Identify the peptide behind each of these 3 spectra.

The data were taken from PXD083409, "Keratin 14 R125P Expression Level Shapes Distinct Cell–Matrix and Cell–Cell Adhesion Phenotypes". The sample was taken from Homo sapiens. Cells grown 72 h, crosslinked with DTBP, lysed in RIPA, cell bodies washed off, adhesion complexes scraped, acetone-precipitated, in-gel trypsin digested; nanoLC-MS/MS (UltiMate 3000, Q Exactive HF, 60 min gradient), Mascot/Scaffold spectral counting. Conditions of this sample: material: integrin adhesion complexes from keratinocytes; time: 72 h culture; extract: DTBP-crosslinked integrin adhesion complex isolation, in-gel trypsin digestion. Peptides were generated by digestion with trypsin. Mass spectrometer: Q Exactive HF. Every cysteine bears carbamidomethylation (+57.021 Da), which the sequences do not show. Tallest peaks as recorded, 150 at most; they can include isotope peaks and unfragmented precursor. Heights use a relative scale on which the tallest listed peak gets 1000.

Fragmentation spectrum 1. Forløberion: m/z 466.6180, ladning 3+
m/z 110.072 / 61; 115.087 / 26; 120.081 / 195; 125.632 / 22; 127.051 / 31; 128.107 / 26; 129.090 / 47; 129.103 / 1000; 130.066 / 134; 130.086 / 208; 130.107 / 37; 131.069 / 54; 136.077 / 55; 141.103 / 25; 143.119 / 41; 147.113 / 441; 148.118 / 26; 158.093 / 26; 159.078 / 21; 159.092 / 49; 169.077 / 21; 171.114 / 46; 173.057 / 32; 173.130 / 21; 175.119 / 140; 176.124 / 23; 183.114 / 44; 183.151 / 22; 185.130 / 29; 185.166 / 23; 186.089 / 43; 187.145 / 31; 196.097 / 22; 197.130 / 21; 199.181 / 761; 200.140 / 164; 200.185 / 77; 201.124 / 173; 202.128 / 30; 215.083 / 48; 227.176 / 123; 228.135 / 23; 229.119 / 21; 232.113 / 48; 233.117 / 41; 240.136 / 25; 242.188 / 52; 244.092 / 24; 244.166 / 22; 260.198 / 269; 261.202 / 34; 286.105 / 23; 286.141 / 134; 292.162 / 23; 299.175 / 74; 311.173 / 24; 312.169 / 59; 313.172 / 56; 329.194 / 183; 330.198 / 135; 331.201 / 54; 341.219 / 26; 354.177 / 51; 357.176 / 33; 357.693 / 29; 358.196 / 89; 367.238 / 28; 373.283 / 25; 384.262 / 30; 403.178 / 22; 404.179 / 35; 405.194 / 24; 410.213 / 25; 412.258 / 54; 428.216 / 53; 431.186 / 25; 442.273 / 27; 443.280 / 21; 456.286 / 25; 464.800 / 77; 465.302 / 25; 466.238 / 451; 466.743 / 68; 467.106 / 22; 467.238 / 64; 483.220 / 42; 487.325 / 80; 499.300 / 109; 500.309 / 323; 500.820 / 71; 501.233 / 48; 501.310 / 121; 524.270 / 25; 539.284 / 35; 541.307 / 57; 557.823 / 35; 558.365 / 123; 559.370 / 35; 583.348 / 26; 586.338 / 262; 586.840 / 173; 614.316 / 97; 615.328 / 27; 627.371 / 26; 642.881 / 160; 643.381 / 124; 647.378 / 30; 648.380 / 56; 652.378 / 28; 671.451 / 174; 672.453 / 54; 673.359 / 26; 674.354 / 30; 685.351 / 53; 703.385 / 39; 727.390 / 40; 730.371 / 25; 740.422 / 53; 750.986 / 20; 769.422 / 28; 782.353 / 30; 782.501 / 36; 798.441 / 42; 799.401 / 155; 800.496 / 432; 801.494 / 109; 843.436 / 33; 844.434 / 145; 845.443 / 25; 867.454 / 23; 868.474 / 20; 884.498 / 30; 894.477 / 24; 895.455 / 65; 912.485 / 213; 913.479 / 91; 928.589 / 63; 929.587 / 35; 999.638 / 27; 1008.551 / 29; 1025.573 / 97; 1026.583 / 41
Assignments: 147.11 is y1, 260.20 is y2, 373.28 is y3, 187.15 is y3^2+, 487.33 is y4, 244.17 is y4^2+, 558.37 is y5, 671.45 is y6, 800.50 is y7, 928.59 is y8, 464.80 is y8^2+, 999.64 is y9, 500.31 is y9^2+, 557.82 is y10^2+, 586.34 is y11^2+, 642.88 is y12^2+, 227.18 is b2, 727.39 is b7, 1025.57 is b10, 129.10 is y1-H2O, 130.09 is y1-NH3, 242.19 is y2-H2O, 456.29 is y8-NH3^2+, 1008.55 is b10-NH3, 199.18 is a2, 143.12 is int. LG-CO, 158.09 is int. AN-CO, 171.11 is int. LG, 173.06 is int. GD, 185.13 is int. LA, 186.09 is int. AN, 200.14 is int. AK, 228.14 is int. NI, 244.09 is int. GDA, 286.14 is int. LGD, 299.18 is int. LAN, 341.22 is int. NIL, 357.18 is int. LGDA, 412.26 is int. LANI, 428.22 is int. ELAN, 130.11 is y1-H2O isotope, 148.12 is y1 isotope, 200.19 is a2 isotope, 261.20 is y2 isotope, 465.30 is y8^2+ isotope, 559.37 is y5 isotope, 586.84 is y11^2+ isotope, 643.38 is y12^2+ isotope, 672.45 is y6 isotope, 801.49 is y7 isotope, 929.59 is y8 isotope, 1026.58 is b10 isotope
Peptide: LLGDAKELANILK
Chance of being right: 99%
PTMs: none; Precursor error: +2.3 ppm; Taxon: Homo sapiens

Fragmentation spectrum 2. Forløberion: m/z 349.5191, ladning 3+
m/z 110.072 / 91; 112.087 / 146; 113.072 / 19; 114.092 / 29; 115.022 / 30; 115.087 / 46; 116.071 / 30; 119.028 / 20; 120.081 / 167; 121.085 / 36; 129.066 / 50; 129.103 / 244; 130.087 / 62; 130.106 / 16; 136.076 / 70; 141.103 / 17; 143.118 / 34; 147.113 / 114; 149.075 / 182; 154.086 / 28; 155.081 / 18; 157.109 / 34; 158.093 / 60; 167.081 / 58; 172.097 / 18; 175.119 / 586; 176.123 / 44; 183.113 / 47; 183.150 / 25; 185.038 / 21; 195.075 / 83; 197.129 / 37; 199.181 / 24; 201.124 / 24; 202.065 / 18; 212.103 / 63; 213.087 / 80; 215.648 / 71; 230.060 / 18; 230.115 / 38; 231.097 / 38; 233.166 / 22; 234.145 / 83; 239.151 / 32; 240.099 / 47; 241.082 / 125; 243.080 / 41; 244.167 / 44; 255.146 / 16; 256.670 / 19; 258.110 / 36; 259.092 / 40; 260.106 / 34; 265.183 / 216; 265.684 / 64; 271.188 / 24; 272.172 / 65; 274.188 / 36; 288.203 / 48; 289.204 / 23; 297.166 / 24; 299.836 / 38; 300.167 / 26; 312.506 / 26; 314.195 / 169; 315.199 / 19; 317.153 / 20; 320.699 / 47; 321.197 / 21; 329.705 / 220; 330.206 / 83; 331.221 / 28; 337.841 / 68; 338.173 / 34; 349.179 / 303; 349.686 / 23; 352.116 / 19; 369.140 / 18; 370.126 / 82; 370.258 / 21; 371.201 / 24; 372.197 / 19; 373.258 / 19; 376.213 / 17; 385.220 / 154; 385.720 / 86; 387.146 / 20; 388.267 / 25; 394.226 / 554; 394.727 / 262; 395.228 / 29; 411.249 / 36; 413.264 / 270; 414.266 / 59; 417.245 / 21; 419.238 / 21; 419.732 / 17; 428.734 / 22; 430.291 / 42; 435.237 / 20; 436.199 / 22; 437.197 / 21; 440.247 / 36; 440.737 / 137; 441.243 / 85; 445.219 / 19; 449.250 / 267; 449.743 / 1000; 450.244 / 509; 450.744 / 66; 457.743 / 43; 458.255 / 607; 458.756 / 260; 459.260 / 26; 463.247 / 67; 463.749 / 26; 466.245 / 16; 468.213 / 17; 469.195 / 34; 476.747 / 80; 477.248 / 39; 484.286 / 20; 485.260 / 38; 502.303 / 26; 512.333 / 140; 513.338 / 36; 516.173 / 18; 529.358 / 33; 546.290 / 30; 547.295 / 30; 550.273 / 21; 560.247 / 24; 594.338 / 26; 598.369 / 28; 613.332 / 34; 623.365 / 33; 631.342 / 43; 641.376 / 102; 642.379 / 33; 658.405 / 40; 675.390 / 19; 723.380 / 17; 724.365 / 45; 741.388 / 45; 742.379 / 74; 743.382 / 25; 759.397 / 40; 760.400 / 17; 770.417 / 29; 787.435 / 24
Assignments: 175.12 is y1, 331.22 is y2, 430.29 is y3, 215.65 is y3^2+, 529.36 is y4, 265.18 is y4^2+, 658.41 is y5, 329.71 is y5^2+, 394.23 is y6^2+, 458.26 is y7^2+, 260.11 is b2, 157.11 is y1-H2O, 158.09 is y1-NH3, 314.20 is y2-NH3, 413.26 is y3-NH3, 512.33 is y4-NH3, 256.67 is y4-NH3^2+, 641.38 is y5-NH3, 320.70 is y5-H2O^2+, 770.42 is y6-NH3, 385.22 is y6-H2O^2+, 449.25 is y7-H2O^2+, 449.74 is y7-NH3^2+, 243.08 is b2-NH3, 230.12 is int. QE-CO, 231.10 is int. EE-CO, 240.10 is int. QE-H2O, 241.08 is int. EE-H2O, 258.11 is int. QE, 259.09 is int. EE, 484.29 is int. EVVR, 112.09 is Imm-R-NH3, 176.12 is y1 isotope, 265.68 is y4^2+ isotope, 315.20 is y2-NH3 isotope, 330.21 is y5^2+ isotope, 385.72 is y6-H2O^2+ isotope, 394.73 is y6^2+ isotope, 395.23 is y6^2+ 2nd isotope, 414.27 is y3-NH3 isotope, 450.24 is y7-NH3^2+ isotope, 450.74 is y7-NH3^2+ 2nd isotope, 458.76 is y7^2+ isotope, 459.26 is y7^2+ 2nd isotope, 513.34 is y4-NH3 isotope, 642.38 is y5-NH3 isotope
Peptide: MQEEVVRR
Chance of being right: 99%
PTMs: none; Precursor error: +1.5 ppm; Taxon: Homo sapiens

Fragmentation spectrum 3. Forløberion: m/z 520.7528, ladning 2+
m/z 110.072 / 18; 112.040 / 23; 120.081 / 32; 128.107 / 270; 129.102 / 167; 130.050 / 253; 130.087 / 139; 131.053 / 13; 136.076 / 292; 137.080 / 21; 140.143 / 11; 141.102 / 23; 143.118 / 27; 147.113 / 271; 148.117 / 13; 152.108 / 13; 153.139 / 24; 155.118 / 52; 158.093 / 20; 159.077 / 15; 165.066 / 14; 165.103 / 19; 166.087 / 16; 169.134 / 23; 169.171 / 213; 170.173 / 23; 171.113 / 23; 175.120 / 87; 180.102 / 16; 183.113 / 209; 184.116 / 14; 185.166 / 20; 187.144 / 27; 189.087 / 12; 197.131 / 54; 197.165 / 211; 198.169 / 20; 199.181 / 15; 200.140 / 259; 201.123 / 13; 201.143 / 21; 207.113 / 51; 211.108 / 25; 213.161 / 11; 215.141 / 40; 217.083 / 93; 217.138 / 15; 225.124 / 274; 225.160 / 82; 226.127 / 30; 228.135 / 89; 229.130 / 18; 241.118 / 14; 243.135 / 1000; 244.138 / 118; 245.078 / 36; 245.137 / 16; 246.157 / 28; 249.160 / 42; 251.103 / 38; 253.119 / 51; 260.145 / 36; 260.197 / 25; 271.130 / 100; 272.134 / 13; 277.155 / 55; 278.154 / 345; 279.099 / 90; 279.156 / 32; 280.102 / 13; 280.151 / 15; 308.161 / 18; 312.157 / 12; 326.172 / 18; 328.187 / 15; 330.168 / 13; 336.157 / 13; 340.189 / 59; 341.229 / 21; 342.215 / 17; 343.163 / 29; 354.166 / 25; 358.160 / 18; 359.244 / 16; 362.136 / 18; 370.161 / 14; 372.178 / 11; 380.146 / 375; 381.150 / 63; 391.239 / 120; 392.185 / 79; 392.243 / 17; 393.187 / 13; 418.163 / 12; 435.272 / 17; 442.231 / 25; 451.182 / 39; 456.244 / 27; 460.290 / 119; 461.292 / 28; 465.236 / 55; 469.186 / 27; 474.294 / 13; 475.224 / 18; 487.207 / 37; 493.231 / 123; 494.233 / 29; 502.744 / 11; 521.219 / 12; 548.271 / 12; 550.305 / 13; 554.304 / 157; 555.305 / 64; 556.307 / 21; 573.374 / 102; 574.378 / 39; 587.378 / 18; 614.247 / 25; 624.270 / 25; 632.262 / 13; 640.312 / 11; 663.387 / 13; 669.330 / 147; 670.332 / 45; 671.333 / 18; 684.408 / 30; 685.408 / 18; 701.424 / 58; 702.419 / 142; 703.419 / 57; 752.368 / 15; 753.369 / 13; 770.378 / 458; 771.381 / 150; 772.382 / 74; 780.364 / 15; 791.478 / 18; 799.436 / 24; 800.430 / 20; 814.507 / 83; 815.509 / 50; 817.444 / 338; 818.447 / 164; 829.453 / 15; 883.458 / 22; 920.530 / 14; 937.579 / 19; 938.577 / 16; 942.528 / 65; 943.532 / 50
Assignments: 147.11 is y1, 260.20 is y2, 554.30 is y4, 669.33 is y5, 243.14 is b2, 372.18 is b3, 487.21 is b4, 129.10 is y1-H2O, 130.09 is y1-NH3, 780.36 is y6-H2O, 225.12 is b2-H2O, 354.17 is b3-H2O, 215.14 is a2, 358.16 is int. LED, 136.08 is Imm-Y, 137.08 is Imm-Y isotope, 148.12 is y1 isotope, 226.13 is b2-H2O isotope, 244.14 is b2 isotope, 555.31 is y4 isotope, 556.31 is y4 2nd isotope, 670.33 is y5 isotope, 671.33 is y5 2nd isotope
Peptide: ELEDMYLK
Chance of being right: 98%
PTMs: none; Precursor error: +1.4 ppm; Taxon: Homo sapiens